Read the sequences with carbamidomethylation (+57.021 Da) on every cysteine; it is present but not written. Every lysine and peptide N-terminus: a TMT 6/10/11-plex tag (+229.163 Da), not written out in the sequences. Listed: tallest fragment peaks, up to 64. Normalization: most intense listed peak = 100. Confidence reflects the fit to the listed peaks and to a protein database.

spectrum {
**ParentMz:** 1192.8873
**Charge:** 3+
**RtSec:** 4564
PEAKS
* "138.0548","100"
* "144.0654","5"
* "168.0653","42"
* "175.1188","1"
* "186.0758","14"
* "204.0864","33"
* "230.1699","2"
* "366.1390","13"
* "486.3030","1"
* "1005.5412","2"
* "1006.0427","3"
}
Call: no confident match
Precursor neutral mass: 3575.640 Da

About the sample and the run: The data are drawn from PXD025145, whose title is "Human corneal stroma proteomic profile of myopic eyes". This sample is of Homo sapiens origin. Protein cleavage by trypsin. Instrument = Q Exactive; fragmentation = HCD.